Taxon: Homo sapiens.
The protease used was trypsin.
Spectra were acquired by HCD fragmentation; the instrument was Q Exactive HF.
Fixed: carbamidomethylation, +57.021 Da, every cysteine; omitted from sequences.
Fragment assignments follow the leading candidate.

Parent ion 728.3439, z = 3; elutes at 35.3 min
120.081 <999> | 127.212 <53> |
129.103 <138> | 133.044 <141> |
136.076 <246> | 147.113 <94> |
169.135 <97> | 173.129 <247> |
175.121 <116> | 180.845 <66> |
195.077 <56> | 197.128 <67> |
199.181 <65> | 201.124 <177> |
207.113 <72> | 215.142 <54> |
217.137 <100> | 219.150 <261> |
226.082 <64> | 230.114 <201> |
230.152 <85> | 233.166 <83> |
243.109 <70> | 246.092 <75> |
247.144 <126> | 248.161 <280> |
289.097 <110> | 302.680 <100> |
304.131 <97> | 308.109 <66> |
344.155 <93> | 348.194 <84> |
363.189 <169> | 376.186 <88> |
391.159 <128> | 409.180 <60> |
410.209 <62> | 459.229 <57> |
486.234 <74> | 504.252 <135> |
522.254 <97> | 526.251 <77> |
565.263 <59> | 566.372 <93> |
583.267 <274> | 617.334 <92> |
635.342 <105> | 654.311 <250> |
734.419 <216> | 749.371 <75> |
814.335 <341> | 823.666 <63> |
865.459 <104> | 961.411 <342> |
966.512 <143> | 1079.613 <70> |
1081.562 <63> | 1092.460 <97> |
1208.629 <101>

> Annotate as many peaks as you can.
120.081 [immonium F], 129.103 [y1-H2O], 133.044 [immonium C(cam)], 136.076 [immonium Y], 147.113 [y1], 173.129 [a2], 197.128 [IT-H2O internal], 201.124 [b2], 215.142 [IT internal], 230.114 [TQ internal], 230.152 [y2-H2O], 243.109 [QN internal], 246.092 [NM internal], 248.161 [y2], 289.097 [CAG internal], 308.109 [FC internal], 344.155 [TQN internal], 348.194 [SFI internal], 363.189 [y3], 504.252 [b5-H2O], 522.254 [b5], 526.251 [y4], 565.263 [y5-H2O], 617.334 [b6-H2O], 635.342 [b6], 654.311 [y6], 814.335 [y7], 961.411 [y8], 1092.460 [y9]

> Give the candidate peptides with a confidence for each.
LSSSFIITQNMFCAGYDTK (firm, 99%)

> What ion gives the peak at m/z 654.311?
The ion observed at m/z 654.311 is y6. It represents the last 6 residues (AGYDTK), charge 1+.

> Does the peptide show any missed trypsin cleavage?
Zero missed sites.